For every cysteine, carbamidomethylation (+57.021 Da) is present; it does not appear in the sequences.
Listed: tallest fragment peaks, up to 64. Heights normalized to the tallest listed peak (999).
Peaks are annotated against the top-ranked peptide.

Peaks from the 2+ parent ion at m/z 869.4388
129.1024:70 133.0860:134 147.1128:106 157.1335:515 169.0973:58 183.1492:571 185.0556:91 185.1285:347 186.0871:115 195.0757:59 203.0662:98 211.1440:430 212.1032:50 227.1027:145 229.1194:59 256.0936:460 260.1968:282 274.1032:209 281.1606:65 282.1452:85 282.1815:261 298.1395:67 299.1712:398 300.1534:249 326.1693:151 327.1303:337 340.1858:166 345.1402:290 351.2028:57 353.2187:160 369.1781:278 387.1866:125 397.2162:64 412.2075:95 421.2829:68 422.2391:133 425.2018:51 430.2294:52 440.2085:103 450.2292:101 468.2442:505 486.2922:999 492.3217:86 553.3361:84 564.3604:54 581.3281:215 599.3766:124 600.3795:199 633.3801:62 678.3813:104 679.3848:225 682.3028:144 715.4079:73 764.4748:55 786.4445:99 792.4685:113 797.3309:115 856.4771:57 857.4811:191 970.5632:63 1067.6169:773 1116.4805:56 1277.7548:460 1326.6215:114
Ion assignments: y1-H2O 129.1024, y1 147.1128, b2 186.0871, b3-H2O 281.1606, b3-NH3 282.1452, b3 299.1712, y3 425.2018, y6 682.3028, y7 797.3309, y10 1116.4805, y12 1326.6215
First choice: QGLLPLTFAN[Deamidated]AADYDK
Posterior probability: 90%
Mods: deamidation on N10
Chemical formula: C79H120N18O26
Mass error: +0.5 ppm
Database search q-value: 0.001
Source protein: Aconitate hydratase, mitochondrial (LOC118264042, A0A9R0CX38)
Position in protein: 708-723
Protein's organism: Spodoptera frugiperda
Order taken from the database: Q1-G2, P5-L6, T7-A9, A11-D13, Y14-D15

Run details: The study covers Spodoptera frugiperda and Trichoplusia ni. Sample conditions: strain: Sf21; material: cells; extract: tryptic peptides, high pH reversed-phase prefractionated; method: MaxQuant Andromeda peak list, HCD FTMS. Protease for the digest: trypsin. Fragment peaks have been charge-reduced to 1+ wherever their charge could be determined.